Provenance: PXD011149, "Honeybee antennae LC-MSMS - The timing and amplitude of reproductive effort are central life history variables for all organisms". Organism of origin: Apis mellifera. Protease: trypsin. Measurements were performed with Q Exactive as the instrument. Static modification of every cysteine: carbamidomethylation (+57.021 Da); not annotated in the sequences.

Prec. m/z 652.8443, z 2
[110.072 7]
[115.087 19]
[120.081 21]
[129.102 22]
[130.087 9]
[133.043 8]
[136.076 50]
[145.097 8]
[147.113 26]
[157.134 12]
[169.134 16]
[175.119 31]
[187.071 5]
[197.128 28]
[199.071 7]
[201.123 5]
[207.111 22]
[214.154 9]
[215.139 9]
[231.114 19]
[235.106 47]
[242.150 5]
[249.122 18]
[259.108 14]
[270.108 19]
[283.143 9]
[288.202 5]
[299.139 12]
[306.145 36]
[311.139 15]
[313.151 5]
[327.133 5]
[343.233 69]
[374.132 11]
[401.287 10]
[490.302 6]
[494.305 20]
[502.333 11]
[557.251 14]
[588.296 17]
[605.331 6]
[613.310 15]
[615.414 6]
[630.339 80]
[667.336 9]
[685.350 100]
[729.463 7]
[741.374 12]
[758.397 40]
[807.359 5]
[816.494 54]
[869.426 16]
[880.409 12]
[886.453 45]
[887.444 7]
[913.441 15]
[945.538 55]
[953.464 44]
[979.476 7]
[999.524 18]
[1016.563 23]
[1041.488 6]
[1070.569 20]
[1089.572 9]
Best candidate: YAALQQPMNIR
Conf.: 0.99
Mods: none
Monoisotopic mass: 1303.6707 Da
Error: +2.6 ppm
Share of listed intensity explained: 34%
Bonds covered: 7 of 10
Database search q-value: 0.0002
Organism: Apis mellifera
Neutral mass: 1303.674 Da
Fragment matches:
[110.072 7] ?
[115.087 19] ?
[120.081 21] ?
[129.102 22] ?
[130.087 9] ?
[133.043 8] ?
[136.076 50] imm(Y)
[145.097 8] ?
[147.113 26] ?
[157.134 12] ?
[169.134 16] ?
[175.119 31] y(1)
[187.071 5] ?
[197.128 28] ?
[199.071 7] ?
[201.123 5] ?
[207.111 22] a(2)
[214.154 9] ?
[215.139 9] ?
[231.114 19] ?
[235.106 47] b(2)
[242.150 5] ?
[249.122 18] ?
[259.108 14] ?
[270.108 19] ?
[283.143 9] ?
[288.202 5] y(2)
[299.139 12] ?
[306.145 36] b(3)
[311.139 15] ?
[313.151 5] ?
[327.133 5] ?
[343.233 69] ?
[374.132 11] ?
[401.287 10] ?
[490.302 6] ?
[494.305 20] ?
[502.333 11] ?
[557.251 14] ?
[588.296 17] ?
[605.331 6] ?
[613.310 15] y(5)-17
[615.414 6] ?
[630.339 80] y(5)
[667.336 9] ?
[685.350 100] ?
[729.463 7] ?
[741.374 12] y(6)-17
[758.397 40] y(6)
[807.359 5] ?
[816.494 54] ?
[869.426 16] y(7)-17
[880.409 12] ?
[886.453 45] y(7)
[887.444 7] ?
[913.441 15] ?
[945.538 55] ?
[953.464 44] ?
[979.476 7] ?
[999.524 18] y(8)
[1016.563 23] ?
[1041.488 6] ?
[1070.569 20] y(9)
[1089.572 9] ?